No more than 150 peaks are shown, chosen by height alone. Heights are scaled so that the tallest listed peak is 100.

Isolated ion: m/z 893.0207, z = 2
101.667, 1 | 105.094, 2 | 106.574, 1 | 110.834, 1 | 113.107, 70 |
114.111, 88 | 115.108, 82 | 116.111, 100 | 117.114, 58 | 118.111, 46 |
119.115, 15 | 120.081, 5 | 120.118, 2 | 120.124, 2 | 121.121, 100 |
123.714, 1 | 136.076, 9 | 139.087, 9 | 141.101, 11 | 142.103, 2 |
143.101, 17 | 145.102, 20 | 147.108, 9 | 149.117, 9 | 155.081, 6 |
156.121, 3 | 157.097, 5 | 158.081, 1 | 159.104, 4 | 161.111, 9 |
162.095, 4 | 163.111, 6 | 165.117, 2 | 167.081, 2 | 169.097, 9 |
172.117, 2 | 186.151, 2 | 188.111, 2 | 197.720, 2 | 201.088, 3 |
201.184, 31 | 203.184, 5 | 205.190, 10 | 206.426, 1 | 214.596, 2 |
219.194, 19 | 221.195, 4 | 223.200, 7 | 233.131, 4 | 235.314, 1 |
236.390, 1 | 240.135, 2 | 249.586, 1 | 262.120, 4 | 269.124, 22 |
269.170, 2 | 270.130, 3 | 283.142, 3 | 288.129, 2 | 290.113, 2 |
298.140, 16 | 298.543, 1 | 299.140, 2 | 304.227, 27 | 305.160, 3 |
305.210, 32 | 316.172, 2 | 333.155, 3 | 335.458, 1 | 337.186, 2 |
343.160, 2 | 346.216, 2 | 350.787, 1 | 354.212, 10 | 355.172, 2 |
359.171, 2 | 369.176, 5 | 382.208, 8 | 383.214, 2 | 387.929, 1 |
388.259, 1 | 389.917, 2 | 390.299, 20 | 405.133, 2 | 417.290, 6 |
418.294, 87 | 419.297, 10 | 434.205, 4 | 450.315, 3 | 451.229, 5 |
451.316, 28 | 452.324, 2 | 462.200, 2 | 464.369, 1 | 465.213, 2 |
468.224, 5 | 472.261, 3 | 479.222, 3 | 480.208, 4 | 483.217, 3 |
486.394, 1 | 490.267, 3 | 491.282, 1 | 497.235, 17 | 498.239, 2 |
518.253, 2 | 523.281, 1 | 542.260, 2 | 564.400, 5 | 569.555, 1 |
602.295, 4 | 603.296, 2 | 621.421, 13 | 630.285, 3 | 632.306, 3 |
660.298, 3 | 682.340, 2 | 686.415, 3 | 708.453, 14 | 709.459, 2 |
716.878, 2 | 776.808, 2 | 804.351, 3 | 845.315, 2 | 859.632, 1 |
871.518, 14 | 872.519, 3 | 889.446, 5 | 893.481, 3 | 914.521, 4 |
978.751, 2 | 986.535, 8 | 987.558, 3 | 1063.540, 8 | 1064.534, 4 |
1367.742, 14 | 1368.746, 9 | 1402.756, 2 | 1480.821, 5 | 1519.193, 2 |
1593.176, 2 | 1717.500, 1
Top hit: [+304.2054]-LPGNIDYSGLK[+304.2054] (99%)
PTMs: an iTRAQ 8-plex tag on the N-terminus and an iTRAQ 8-plex tag on K11; Calculated mass: 1784.0294 Da; Precursor error: -1.4 ppm; Bond coverage: 8 of 10; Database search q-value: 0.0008; Protein: Protein fucoxanthin chlorophyll a/c protein (PTTT1_LOCUS50574, A0A8J9X892); Protein positions: 91-101; Organism: Phaeodactylum tricornutum; Precursor neutral mass: 1784.027 Da
Annotated peaks: 113.107 -> tag reporter; 114.111 -> tag reporter; 115.108 -> tag reporter; 116.111 -> tag reporter; 117.114 -> tag reporter; 118.111 -> tag reporter; 119.115 -> tag reporter; 120.118 -> tag reporter; 121.121 -> tag reporter; 136.076 -> Imm-Y; 269.124 -> internal-PGN; 270.130 -> internal-PGN M+1; 305.210 -> whole tag; 343.160 -> internal-NID; 382.208 -> internal-PGNI; 383.214 -> internal-PGNI M+1; 390.299 -> a1+; 418.294 -> b1+; 419.297 -> b1+ M+1; 451.316 -> y1+; 497.235 -> internal-PGNID; 498.239 -> internal-PGNID M+1; 564.400 -> y2+; 621.421 -> y3+; 660.298 -> internal-PGNIDY; 686.415 -> b4+; 708.453 -> y4+; 709.459 -> y4+ M+1; 871.518 -> y5+; 872.519 -> y5+ M+1; 914.521 -> b6+; 986.535 -> y6+; 1367.742 -> y10+; 1368.746 -> y10+ M+1

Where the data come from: The sample material stems from Phaeodactylum tricornutum. Sample details: material: cells. Protease for the digest: trypsin. Data were collected on LTQ Orbitrap Velos.